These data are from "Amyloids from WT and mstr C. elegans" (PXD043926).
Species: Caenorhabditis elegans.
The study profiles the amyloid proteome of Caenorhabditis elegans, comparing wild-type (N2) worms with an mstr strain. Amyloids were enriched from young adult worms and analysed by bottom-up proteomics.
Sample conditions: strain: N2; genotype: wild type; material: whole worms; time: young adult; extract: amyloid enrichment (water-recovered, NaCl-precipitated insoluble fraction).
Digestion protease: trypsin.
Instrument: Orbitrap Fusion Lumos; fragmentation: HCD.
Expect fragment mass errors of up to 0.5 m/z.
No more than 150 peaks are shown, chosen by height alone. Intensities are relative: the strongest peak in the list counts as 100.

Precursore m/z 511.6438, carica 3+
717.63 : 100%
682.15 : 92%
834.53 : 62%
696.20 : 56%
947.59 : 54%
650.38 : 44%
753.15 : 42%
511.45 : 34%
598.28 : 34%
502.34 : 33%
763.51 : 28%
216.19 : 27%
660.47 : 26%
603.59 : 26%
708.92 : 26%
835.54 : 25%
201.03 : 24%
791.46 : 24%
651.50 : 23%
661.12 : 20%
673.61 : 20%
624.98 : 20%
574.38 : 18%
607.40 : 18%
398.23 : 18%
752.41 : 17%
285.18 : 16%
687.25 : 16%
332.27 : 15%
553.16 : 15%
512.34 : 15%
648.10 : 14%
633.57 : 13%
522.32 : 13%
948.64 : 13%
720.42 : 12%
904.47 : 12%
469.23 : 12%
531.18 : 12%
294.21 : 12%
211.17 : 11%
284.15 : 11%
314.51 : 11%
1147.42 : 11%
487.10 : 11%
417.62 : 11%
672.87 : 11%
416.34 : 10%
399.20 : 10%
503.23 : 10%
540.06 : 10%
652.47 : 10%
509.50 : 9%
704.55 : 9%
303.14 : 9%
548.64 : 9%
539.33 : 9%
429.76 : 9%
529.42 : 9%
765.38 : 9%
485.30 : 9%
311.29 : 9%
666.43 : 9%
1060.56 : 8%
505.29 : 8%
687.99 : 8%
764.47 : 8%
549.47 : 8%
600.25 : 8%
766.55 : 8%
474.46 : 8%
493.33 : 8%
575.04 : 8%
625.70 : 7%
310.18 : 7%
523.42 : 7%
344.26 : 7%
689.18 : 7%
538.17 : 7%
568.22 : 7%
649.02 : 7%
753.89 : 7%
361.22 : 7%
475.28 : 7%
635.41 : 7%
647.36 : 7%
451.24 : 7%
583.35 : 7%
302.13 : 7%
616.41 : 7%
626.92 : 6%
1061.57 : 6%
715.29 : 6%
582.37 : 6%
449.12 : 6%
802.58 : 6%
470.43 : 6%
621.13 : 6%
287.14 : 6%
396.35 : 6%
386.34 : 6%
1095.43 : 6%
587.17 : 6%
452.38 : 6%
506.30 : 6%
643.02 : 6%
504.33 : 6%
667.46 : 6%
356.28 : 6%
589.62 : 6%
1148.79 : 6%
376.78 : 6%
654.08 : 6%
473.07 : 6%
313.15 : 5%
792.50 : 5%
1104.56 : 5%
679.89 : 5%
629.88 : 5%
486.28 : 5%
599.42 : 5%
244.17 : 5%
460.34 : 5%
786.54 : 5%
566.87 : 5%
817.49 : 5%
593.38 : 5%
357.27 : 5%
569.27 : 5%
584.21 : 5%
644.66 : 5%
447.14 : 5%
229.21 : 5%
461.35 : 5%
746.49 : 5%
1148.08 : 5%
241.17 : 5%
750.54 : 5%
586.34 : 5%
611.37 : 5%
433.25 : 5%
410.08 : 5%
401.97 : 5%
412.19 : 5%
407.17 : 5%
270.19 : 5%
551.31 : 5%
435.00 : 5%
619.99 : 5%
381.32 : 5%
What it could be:
1. VANTSLIALFK[Carbamyl]GKK: 80%
2. VANTSLIALFKGK[Carbamyl]K: 5%
The site of the modification is ambiguous.
Protein: Small ribosomal subunit protein uS12 (rps-23, Q19877)
Location: 125-138
Precursor neutral mass: 1531.910 Da
Annotation (best match): 717.63 y13^2; 682.15 y12^2; 834.53 y7; 947.59 y8; 650.38 y5; 763.51 y6; 835.54 y7 M+1; 651.50 y5 M+1; 624.98 y11^2; 574.38 y10^2; 285.18 b3; 332.27 y3; 948.64 y8 M+1; 531.18 y9^2; 485.30 y4-H2O; 1060.56 y9; 764.47 y6 M+1; 1061.57 y9 M+1; 586.34 b6